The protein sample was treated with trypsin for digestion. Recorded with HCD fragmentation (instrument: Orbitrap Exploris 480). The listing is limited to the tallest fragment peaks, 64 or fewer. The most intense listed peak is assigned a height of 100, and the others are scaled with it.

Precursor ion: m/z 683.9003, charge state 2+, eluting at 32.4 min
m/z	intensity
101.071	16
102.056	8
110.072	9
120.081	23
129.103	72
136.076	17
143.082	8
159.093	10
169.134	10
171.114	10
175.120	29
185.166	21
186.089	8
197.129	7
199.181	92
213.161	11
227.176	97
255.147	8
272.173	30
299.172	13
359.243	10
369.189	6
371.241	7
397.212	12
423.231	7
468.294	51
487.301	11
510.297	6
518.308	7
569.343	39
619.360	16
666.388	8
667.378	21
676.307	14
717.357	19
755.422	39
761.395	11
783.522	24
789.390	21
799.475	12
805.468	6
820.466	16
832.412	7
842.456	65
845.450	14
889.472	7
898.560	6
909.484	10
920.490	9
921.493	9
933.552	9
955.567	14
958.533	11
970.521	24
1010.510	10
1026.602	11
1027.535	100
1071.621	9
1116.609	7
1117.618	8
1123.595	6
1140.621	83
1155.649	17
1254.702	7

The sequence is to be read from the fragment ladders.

The precursor at m/z 683.9003 with charge 2+ has a neutral mass of 1365.786 Da.

From a start of water plus a proton (19.018), the y ions read from the C-terminal end:
y1 175.120: +156.102 = R
y2 272.173: +97.053 = P
y3 371.241: +99.068 = V
y4 468.294: +97.053 = P
y5 569.343: +101.049 = T
y6 755.422: +186.079 = W
y7 842.456: +87.034 = S
y8 970.521: +128.065 = Q
y9 1027.535: +57.014 = G
y10 1140.621: +113.086 = L/I
MH+ minus the last y ion: 226.17 = maybe L/I + L/I

Reading, N- to C-terminus: [226.17 Da]LGQSWTPVPR (unresolved stretches are given as masses). I and L are not distinguished.

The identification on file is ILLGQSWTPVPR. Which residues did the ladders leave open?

- IL: calculated 226.168, observed 226.17
Peptide mass: 1365.777 Da (calculated).

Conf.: confident
What each peak is:
mz,ion
175.120,y1
272.173,y2
371.241,y3
468.294,y4
569.343,y5
755.422,y6
842.456,y7
970.521,y8
1027.535,y9
1140.621,y10
227.176,b2
255.147,y2-NH3
1010.510,y9-NH3
1123.595,y10-NH3
199.181,a2
169.134,int(PV-CO)
171.114,int(LG)
186.089,int(GQ)
197.129,int(PV)
299.172,int(LGQ)
101.071,Imm-Q
159.093,Imm-W
Likely also present: RPDGSYIKFDENAAVIIKDDKSPR/4 at m/z 684.36, with b3 369.189, y4 487.301, b6 676.307, y6 717.357, b7 789.390, y7 845.450, y8 958.533, y9 1071.621